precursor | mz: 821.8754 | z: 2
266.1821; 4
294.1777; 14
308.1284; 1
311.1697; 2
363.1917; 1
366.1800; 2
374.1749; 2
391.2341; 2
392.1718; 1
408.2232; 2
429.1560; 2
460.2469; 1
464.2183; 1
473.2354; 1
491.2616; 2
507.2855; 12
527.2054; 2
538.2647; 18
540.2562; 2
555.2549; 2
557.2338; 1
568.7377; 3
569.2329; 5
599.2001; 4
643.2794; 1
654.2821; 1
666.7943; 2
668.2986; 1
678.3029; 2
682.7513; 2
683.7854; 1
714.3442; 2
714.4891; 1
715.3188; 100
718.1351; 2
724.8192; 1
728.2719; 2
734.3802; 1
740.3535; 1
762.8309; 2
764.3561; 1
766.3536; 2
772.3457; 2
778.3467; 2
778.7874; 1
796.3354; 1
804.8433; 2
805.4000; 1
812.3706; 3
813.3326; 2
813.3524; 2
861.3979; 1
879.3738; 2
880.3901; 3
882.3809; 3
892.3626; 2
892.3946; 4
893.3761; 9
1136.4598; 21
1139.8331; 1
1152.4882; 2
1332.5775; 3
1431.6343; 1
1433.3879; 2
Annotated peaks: 538.2647 (y4), 879.3738 (y7 +PED), 1136.4598 (y9 +PC[+57.0215]), 568.7377 (y9^2), 1332.5775 (y11 +PV), 666.7943 (y11^2), 715.3188 (y12^2 +P), 772.3457 (y13^2 +N), 311.1697 (b3 +VNP), 408.2232 (b4 +P), 507.2855 (b5 +V), 764.3561 (b7 +PC[+57.0215]), 813.3524 (prec-17^2), 294.1777 (int(PPV))
Match: VNPPVPC[+57.0215]PEDPYMK
P(correct): 0.90
Calculated mass: 1641.7531 Da
Mass error: -10.3 ppm
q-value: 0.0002

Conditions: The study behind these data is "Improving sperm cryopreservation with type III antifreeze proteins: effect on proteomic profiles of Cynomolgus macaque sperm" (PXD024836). Conditions of this sample: organism: Macaca fascicularis; material: sperm. The sample was digested using trypsin. Measured on timsTOF Pro.